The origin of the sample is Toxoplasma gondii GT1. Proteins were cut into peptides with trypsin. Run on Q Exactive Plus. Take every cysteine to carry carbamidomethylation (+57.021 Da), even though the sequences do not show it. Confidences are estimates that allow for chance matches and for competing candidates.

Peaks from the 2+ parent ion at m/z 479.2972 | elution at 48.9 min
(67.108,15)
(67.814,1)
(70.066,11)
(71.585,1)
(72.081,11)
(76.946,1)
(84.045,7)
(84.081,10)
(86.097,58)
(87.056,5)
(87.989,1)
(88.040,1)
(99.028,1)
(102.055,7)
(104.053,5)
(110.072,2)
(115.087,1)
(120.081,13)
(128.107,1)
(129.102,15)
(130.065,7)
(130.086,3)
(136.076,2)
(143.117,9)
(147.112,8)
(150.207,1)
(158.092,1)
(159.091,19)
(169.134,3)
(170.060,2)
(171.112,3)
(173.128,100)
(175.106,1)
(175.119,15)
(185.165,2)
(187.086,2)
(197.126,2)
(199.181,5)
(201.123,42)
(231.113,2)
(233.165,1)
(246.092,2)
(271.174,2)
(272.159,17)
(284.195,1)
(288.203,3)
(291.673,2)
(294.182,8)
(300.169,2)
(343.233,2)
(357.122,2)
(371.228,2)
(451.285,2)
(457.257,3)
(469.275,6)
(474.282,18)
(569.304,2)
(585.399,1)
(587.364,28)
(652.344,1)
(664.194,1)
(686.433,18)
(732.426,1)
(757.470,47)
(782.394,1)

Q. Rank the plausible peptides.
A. SLAVIWLR
How sure: 0.99

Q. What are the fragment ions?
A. 72.081: Imm-V | 86.097: Imm-L/I | 143.117: internal AV-CO | 158.092: y1-NH3 | 159.091: Imm-W | 171.112: internal AV | 173.128: a2 | 175.119: y1 | 201.123: b2 | 271.174: y2-NH3 | 272.159: b3 | 284.195: internal LAV | 288.203: y2 | 300.169: internal IW | 343.233: a4 | 371.228: b4 | 457.257: y3-NH3 | 474.282: y3 | 587.364: y4 | 686.433: y5 | 757.470: y6

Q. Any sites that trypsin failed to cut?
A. No missed cleavages.

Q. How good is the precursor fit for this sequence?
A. Calculated m/z: 479.2976; error: -0.9 ppm.

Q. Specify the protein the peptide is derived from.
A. Uncharacterized protein (TGGT1_313380, A0A125YKB3), residues 107 to 114.